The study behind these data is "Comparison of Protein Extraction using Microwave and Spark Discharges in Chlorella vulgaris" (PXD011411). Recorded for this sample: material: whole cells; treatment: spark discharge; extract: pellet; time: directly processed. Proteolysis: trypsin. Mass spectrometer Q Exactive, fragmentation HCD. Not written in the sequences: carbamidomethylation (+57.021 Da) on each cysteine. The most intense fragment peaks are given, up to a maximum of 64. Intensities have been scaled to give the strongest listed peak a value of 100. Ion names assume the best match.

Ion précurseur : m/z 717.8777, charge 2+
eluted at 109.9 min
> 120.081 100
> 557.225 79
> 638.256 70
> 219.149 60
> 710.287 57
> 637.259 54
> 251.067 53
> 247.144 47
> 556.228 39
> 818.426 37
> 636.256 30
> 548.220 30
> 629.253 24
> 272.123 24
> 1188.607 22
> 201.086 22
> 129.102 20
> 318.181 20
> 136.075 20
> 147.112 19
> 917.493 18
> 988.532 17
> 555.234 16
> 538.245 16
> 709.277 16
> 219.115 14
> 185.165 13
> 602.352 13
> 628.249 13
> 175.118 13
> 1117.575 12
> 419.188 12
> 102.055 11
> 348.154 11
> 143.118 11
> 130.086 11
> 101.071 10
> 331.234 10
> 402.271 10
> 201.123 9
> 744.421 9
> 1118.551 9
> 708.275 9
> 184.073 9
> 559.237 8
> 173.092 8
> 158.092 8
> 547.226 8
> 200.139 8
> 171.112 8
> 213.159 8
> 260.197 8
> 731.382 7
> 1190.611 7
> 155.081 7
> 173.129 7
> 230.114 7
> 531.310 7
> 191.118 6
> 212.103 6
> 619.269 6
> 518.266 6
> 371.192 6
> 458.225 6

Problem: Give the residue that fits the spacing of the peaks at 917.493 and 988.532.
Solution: The residue matching the gap of 71.039 is alanine (A), residue mass 71.037.

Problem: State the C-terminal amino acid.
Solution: Lysine, written K.

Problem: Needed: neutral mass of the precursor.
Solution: 1433.741 Da, where the mass equals 2 times (m/z − 1.00728).

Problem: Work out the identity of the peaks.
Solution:
  147.112 y1 +K
  260.197 y2 +L
  331.234 y3 +A
  402.271 y4 +A
  531.310 y5 +E
  602.352 y6 +A
  731.382 y7 +E
  818.426 y8 +S
  917.493 y9 +V
  988.532 y10 +A
  1117.575 y11 +E
  1188.607 y12 +A
  247.144 b2 +VF
  318.181 b3 +A
  518.266 b5 +EA
  129.102 y1-H2O
  130.086 y1-NH3
  219.149 a2
  272.123 int AEA
  348.154 int FAE
  371.192 int AEAV
  102.055 Imm-E
  120.081 Imm-F

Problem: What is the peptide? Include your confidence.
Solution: VFAEAVSEAEAALK
P(correct): 99%
Next best: -